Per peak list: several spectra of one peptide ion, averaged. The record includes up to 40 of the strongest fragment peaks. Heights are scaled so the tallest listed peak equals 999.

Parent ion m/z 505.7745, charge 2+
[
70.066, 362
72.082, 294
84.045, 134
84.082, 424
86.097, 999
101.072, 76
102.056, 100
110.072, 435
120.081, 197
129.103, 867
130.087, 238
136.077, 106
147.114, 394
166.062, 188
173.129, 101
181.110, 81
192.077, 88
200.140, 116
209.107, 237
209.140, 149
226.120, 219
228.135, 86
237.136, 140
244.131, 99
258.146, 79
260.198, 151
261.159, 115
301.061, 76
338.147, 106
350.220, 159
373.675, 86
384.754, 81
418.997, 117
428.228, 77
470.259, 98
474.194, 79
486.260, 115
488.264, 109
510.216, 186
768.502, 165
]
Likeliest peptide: AHELWLNK [99%]
Formula: C47H71N13O12
Source protein: DNA helicase II (uvrD, P03018)
Residues: 196-203
Protein's organism: Escherichia coli
Residues the ladder does not order: W5-L6
Interpreted peaks:
84.045,immonium E-H2O
84.082,immonium K-NH3
86.097,immonium L/I
102.056,immonium E
110.072,immonium H
129.103,y1-H2O
130.087,y1-NH3
147.114,y1
181.110,a2
209.107,b2
226.120,b4(2+)
244.131,y2-NH3
261.159,y2
338.147,b3
470.259,y7(2+)

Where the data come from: Derived from Escherichia coli. The fragments were produced by HCD.